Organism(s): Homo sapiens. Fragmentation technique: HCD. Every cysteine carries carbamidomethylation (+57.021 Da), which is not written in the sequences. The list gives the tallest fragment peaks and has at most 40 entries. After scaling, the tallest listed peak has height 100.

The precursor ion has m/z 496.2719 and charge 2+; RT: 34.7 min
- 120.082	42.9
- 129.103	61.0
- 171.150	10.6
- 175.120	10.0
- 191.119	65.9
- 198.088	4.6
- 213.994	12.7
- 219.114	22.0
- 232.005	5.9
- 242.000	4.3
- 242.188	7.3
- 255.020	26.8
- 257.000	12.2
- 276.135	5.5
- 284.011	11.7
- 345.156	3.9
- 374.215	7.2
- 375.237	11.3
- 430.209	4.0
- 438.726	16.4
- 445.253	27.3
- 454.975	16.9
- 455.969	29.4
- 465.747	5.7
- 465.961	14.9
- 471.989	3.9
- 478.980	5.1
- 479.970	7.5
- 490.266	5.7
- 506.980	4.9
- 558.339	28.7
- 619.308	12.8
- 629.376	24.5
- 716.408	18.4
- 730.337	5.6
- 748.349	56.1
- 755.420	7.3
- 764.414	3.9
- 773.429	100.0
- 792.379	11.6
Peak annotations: y1 +R (175.120), y3 +QA (374.215), y4 +A (445.253), y5 +L (558.339), y6 +A (629.376), y7 +S (716.408), y8 +G (773.429), b2 +AF (219.114), b3 +G (276.135), y8-H2O (755.420), b4-H2O (345.156), a2 (191.119), immonium F (120.082)
Best hit: AFGSALAQAR 99%
Formula: C43H70N14O13; Intensity explained: 49%